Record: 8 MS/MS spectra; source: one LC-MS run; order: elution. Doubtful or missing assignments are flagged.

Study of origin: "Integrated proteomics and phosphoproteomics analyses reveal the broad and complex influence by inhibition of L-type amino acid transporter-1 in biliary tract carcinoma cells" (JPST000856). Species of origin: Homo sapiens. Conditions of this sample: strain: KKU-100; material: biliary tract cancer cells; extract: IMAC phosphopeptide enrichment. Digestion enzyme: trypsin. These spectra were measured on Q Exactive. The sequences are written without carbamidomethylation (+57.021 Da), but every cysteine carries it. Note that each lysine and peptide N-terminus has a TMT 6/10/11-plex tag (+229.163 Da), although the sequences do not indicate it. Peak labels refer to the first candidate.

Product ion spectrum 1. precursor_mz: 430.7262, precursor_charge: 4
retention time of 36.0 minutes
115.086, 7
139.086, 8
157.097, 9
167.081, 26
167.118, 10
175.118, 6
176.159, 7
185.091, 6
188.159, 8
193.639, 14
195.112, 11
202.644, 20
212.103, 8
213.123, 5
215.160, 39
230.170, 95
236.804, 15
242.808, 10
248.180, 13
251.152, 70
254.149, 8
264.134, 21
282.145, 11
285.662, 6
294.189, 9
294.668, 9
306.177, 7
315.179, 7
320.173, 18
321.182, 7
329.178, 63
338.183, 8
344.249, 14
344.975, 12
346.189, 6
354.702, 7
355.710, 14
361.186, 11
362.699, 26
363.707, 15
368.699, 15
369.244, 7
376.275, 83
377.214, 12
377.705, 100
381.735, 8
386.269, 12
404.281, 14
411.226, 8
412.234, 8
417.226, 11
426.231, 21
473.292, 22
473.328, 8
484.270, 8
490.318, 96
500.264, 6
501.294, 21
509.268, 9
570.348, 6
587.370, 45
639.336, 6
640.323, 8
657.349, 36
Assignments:
376.275: y(1) +K
490.318: y(2) +N
587.370: y(3) +P
294.189: y(3)²⁺
386.269: b(1) +R
193.639: b(1)²⁺
501.294: b(2) +N(+0.98)
251.152: b(2)²⁺
473.292: y(2)-NH3
570.348: y(3)-NH3
484.270: b(2)-NH3
285.662: b(3)-H3PO4²⁺
657.349: b(4)-H3PO4
329.178: b(4)-H3PO4²⁺
377.705: b(5)-H3PO4²⁺
157.097: int. SP-CO
167.081: int. SP-H2O
167.118: int. PP-CO
185.091: int. SP
195.112: int. PP
212.103: int. PN
264.134: int. SPP-H2O
282.145: int. SPP
230.170: whole tag
Suggested sequence: RN(+0.98)S(+79.97)SPPPSPNK - 0.35 / anything else - 0.65

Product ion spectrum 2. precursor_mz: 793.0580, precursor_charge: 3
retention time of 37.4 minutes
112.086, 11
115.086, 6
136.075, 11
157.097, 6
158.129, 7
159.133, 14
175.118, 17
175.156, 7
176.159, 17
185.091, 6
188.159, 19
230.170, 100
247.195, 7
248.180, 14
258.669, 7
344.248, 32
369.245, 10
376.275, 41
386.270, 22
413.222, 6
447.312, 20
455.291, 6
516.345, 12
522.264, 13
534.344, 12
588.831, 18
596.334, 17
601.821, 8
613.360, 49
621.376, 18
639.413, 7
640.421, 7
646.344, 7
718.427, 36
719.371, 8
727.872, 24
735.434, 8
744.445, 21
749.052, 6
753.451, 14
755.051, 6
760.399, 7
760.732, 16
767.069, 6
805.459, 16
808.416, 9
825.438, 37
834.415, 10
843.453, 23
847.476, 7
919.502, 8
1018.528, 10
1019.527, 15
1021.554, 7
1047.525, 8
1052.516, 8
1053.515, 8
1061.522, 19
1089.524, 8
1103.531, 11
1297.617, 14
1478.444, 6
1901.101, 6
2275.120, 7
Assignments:
376.275: y(1) +K
447.312: y(2) +A
534.344: y(3) +S
621.376: y(4) +S
718.427: y(5) +P
805.459: y(6) +S
919.502: y(7) +N
588.831: y(9)²⁺ +RT
386.270: b(1) +R
258.669: y(3)-H2O²⁺
455.291: b(2)-H2O
613.360: b(4)-H3PO4
825.438: b(6)-H3PO4
413.222: b(6)-H3PO4²⁺
516.345: a(3)
112.086: Imm-R-NH3
136.075: Imm-Y
230.170: whole tag
Suggested sequence: RSAS(+79.97)PDYNRTNSPSSAK via the M+1 peak - 0.75 / RS(+79.97)ASPDYNRTNSPSSAK via the M+1 peak - 0.15 / RSASPDYNRT(+79.97)NSPSSAK via the M+1 peak - 0.05
These differ only in where the modification sits.
Protein match: E3 ubiquitin-protein ligase TRIP12 (TRIP12, Q14669)

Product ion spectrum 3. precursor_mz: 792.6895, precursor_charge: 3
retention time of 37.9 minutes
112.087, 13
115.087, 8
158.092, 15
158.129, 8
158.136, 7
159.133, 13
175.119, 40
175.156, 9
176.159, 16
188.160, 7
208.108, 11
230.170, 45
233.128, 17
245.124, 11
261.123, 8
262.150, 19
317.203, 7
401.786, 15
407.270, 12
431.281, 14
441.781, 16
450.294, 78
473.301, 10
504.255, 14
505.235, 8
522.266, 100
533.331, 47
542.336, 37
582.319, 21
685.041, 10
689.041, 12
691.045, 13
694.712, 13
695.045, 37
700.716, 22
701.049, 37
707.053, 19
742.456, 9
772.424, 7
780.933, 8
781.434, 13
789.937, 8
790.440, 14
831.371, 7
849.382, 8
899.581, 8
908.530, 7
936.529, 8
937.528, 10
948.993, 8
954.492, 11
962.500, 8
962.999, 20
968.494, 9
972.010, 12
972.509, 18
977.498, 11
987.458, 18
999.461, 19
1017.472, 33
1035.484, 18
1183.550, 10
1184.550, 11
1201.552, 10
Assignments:
175.119: y(1) +R
262.150: y(2) +S
522.266: y(4) +PY
317.203: b(1) +S
473.301: b(2) +R
158.092: y(1)-NH3
245.124: y(2)-NH3
504.255: y(4)-H2O
505.235: y(4)-NH3
849.382: y(9)-H3PO4
1017.472: y(11)-H3PO4
407.270: b(3)-NH3²⁺
899.581: b(4)-H3PO4
450.294: b(4)-H3PO4²⁺
582.319: b(6)-H3PO4²⁺
112.087: Imm-R-NH3
230.170: whole tag
Suggested sequence: SRKS(+79.97)PS(+79.97)PAGGGSS(+79.97)PYSR - 0.80 / SRKS(+79.97)PS(+79.97)PAGGGS(+79.97)SPYSR - 0.05 / anything else - 0.15
These differ only in where the modification sits.
Protein match: Cyclin-dependent kinase 13 (CDK13, Q14004)

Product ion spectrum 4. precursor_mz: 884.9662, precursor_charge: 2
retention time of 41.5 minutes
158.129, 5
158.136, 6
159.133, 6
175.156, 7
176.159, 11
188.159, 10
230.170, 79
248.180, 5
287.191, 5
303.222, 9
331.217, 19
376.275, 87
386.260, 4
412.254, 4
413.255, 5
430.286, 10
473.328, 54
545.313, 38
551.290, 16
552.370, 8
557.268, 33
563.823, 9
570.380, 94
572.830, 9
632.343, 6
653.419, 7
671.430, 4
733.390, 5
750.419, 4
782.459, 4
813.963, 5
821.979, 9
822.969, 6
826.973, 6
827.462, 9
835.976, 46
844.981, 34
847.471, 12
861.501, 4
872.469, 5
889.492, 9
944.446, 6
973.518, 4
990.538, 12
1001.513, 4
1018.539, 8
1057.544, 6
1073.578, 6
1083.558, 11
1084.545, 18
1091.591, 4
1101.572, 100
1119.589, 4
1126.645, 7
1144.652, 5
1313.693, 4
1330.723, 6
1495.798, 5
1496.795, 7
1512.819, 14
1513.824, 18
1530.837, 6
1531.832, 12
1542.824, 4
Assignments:
376.275: y(1) +K
473.328: y(2) +P
570.380: y(3) +P
671.430: y(4) +T
331.217: b(1) +T
430.286: b(2) +V
545.313: b(3) +N(+0.98)
552.370: y(3)-H2O
653.419: y(4)-H2O
782.459: y(5)-H2O
1126.645: y(8)-H3PO4
563.823: y(8)-H3PO4²⁺
1101.572: b(8)-H3PO4
551.290: b(8)-H3PO4²⁺
303.222: a(1)
835.976: precursor-H3PO4²⁺
230.170: whole tag
Suggested sequence: TVN(+0.98)S(+79.97)TRETPPK - 0.90
Modified residues: deamidation on N3 and phosphorylation on S4
Mass error: +0.3 ppm
Share of listed intensity explained: 60%
Cleavages seen: 7 of 10
Protein match: Heterochromatin protein 1-binding protein 3 (HP1BP3, Q5SSJ5)

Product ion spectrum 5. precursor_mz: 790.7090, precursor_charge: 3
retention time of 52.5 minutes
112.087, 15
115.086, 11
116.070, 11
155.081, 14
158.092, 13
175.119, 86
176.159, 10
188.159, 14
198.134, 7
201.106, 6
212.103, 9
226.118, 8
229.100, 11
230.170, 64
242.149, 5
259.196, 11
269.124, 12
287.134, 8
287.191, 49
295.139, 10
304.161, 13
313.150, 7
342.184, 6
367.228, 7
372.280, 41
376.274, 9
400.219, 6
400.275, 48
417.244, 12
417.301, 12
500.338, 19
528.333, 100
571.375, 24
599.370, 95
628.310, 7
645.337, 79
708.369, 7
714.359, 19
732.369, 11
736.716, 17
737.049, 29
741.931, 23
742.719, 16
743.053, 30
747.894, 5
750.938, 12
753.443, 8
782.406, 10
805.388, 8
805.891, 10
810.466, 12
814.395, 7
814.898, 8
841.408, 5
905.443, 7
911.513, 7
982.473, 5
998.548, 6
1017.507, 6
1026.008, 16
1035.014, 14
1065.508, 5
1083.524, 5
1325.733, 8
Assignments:
175.119: y(1) +R
304.161: y(2) +E
417.244: y(3) +L
645.337: y(5) +PM
287.191: b(1) +G
400.275: b(2) +I
528.333: b(3) +Q
599.370: b(4) +A
753.443: b(6) +PG
810.466: b(7) +G
911.513: b(8) +T
998.548: b(9) +S
158.092: y(1)-NH3
287.134: y(2)-NH3
400.219: y(3)-NH3
628.310: y(5)-NH3
714.359: y(6)-H3PO4
259.196: a(1)
372.280: a(2)
500.338: a(3)
571.375: a(4)
155.081: int. PG
201.106: int. PM-CO
212.103: int. PGG
226.118: int. APG
229.100: int. PM
242.149: int. IQ
313.150: int. PGGT
342.184: int. PML
112.087: Imm-R-NH3
230.170: whole tag
Suggested sequence: GIQAPGGTSQM(+15.99)ERS(+79.97)PMLER - 0.95
Modified residues: oxidation on M11 and phosphorylation on S14
Mass error: -0.8 ppm
Share of listed intensity explained: 69%
Cleavages seen: 12 of 18
Protein match: Synaptopodin (SYNPO, Q8N3V7)

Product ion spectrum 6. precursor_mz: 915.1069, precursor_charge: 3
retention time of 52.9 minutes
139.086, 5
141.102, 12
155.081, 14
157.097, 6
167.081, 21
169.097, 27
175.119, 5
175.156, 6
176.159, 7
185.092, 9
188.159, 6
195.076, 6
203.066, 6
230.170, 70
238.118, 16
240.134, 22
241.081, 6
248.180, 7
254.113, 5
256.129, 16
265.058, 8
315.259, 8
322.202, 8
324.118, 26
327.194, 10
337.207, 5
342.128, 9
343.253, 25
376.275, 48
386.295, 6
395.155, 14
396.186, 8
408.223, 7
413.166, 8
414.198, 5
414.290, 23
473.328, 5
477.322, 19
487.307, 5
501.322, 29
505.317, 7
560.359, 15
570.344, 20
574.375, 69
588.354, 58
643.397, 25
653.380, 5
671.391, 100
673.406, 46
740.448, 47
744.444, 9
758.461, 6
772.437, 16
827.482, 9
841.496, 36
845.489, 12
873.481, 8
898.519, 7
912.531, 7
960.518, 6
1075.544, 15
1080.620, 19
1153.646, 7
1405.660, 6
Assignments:
376.275: y(1) +K
477.322: y(2) +T
574.375: y(3) +P
343.253: b(1) +L
414.290: b(2) +A
501.322: b(3) +S
588.354: b(4) +S
772.437: b(6) +PS
873.481: b(7) +T
960.518: b(8) +S
1075.544: b(9) +D
1405.660: b(13)
643.397: y(4)-H3PO4
322.202: y(4)-H3PO4²⁺
740.448: y(5)-H3PO4
827.482: y(6)-H3PO4
898.519: y(7)-H3PO4
1153.646: y(10)-H3PO4
570.344: b(4)-H2O
315.259: a(1)
386.295: a(2)
473.328: a(3)
560.359: a(4)
744.444: a(6)
845.489: a(7)
155.081: int. PG
157.097: int. SP-CO
167.081: int. SP-H2O
185.092: int. SP
203.066: int. SD
238.118: int. PGT-H2O
256.129: int. PGT
265.058: int. PS(+79.97)
414.198: int. PGTAS
230.170: whole tag
Suggested sequence: LASSPSTSDGGTDSPGTASPS(+79.97)PTK - 0.95
Modified residues: phosphorylation on S21
Mass error: -0.5 ppm
Share of listed intensity explained: 61%
Cleavages seen: 12 of 23
Protein match: BTB/POZ domain-containing protein KCTD3 (KCTD3, Q9Y597)

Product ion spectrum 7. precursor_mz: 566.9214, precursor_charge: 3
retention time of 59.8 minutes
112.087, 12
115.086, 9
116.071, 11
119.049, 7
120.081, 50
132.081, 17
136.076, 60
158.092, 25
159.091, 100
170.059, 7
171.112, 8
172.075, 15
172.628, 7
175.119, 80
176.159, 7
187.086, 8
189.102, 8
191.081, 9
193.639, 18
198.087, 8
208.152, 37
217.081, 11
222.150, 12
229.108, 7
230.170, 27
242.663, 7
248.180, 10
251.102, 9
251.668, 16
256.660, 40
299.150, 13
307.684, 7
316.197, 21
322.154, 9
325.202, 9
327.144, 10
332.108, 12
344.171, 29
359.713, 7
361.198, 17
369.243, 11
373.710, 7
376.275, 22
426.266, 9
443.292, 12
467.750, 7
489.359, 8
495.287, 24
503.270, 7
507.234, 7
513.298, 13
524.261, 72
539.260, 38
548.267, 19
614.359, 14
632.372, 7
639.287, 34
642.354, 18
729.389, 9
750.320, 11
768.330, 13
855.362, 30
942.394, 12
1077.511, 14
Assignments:
175.119: y(1) +R
361.198: y(2) +W
524.261: y(3) +Y
639.287: y(4) +N(+0.98)
768.330: y(5) +E
855.362: y(6) +S
193.639: b(1)²⁺ +R
443.292: b(2) +G
222.150: b(2)²⁺
158.092: y(1)-NH3
344.171: y(2)-NH3
507.234: y(3)-NH3
750.320: y(5)-H2O
426.266: b(2)-NH3
513.298: b(3)-NH3
256.660: b(3)-H2O²⁺
373.710: b(5)-H3PO4²⁺
1077.511: b(8)-H3PO4
539.260: b(8)-H3PO4²⁺
217.081: int. SE
332.108: int. SEN(+0.98)
112.087: Imm-R-NH3
120.081: Imm-F
136.076: Imm-Y
159.091: Imm-W
230.170: whole tag
Suggested sequence: RGSFS(+79.97)SEN(+0.98)YWR - 0.60 / anything else - 0.40

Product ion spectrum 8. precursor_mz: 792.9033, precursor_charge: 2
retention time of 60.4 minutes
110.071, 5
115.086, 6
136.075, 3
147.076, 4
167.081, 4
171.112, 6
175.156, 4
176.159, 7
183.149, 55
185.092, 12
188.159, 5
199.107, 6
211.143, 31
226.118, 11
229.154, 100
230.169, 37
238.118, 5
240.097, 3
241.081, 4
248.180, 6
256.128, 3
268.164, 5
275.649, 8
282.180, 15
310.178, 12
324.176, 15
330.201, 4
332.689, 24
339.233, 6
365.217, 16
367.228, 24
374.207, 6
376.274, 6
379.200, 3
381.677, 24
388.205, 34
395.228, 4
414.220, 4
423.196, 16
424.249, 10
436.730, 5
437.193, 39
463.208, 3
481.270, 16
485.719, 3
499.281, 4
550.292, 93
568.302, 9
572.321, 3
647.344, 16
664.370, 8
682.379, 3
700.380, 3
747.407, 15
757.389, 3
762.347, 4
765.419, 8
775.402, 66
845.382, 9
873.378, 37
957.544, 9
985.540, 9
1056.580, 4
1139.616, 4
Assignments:
229.154: y(2) +PL
330.201: y(3) +T
367.228: b(1) +H
424.249: b(2) +G
481.270: b(3) +G
873.378: b(6) +S(+79.97)PQ
437.193: b(6)²⁺
485.719: b(7)²⁺ +P
211.143: y(2)-H2O
550.292: b(4)-H3PO4
647.344: b(5)-H3PO4
775.402: b(6)-H3PO4
388.205: b(6)-H3PO4²⁺
436.730: b(7)-H3PO4²⁺
985.540: b(8)-H3PO4
1056.580: b(9)-H3PO4
339.233: a(1)
845.382: a(6)
171.112: int. TP-CO
199.107: int. TP
226.118: int. PQ
282.180: int. PLA
110.071: Imm-H
230.169: whole tag
Suggested sequence: HGGS(+79.97)PQPLATTPL - 0.99
Modified residues: phosphorylation on S4
Mass error: +0.6 ppm
Share of listed intensity explained: 63%
Cleavages seen: 7 of 12
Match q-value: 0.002
Protein match: Serine/arginine repetitive matrix protein 2 (SRRM2, Q9UQ35)